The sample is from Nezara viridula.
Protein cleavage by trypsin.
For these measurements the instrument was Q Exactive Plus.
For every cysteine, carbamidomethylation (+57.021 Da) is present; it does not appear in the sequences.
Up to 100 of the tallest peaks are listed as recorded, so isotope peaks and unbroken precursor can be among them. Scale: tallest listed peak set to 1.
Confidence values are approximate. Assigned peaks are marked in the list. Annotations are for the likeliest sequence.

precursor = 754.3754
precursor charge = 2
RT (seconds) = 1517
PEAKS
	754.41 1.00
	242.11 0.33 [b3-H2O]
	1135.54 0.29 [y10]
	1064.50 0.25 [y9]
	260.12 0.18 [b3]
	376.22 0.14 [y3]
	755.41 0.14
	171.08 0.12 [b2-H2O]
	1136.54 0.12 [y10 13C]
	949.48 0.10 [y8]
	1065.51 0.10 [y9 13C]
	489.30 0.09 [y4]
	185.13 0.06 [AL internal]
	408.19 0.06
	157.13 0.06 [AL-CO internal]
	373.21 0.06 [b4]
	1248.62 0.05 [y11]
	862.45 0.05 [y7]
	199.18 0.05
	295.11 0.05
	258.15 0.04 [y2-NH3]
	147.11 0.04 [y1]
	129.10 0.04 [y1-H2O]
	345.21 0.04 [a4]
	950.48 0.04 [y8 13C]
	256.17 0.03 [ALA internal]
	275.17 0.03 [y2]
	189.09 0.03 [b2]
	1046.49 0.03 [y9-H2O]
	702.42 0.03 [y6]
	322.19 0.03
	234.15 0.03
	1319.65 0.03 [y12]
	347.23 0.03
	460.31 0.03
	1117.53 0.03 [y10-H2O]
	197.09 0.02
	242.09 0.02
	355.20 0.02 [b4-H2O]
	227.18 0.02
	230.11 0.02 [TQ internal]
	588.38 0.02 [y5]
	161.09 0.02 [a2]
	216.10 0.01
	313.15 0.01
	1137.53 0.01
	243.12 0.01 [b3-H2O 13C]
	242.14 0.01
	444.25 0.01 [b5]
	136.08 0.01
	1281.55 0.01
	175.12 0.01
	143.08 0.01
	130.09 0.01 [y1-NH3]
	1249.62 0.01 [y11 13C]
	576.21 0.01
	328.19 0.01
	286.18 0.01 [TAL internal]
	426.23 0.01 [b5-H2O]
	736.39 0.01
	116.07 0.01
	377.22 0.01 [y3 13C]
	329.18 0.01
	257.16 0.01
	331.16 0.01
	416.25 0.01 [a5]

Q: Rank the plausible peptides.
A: STALADSCNVLTQK
How sure: 99%
Competing matches: none close